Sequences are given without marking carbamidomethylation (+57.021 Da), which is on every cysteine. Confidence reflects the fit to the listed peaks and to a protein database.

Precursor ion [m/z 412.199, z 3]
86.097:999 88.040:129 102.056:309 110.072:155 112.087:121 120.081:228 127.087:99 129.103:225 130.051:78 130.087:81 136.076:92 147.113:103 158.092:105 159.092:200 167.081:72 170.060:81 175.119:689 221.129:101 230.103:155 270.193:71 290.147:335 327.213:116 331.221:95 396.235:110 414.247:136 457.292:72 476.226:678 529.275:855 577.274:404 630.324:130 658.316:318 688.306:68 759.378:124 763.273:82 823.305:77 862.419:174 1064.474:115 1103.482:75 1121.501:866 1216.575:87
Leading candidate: RIGSDETWDR
Reliability: almost certain, 99%
Modified residues: none
Theoretical neutral mass: 1233.5738 Da
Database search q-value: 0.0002
Marked peaks:
- immonium L/I, 86.097
- immonium D, 88.040
- immonium E, 102.056
- immonium R-17, 112.087
- b2-17^2, 127.087
- y1-17, 158.092
- immonium W, 159.092
- y1, 175.119
- y3-17^2, 230.103
- b2, 270.193
- y2, 290.147
- b3, 327.213
- b4-18, 396.235
- b4, 414.247
- y3, 476.226
- b5, 529.275
- y4, 577.274
- a6, 630.324
- b6, 658.316
- y5-18, 688.306

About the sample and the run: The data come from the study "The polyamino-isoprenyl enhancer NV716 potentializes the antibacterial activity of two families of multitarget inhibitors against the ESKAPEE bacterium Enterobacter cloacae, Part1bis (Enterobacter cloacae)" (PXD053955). The biological source of the sample is Enterobacter cloacae. Recorded for this sample: strain: ATCC 23355; material: cell lysate; extract: streptavidin enrichment of click-labelled proteins. Protease used: trypsin. The spectra were recorded on Q Exactive Plus. Note that fragments of known charge are reported as if singly charged.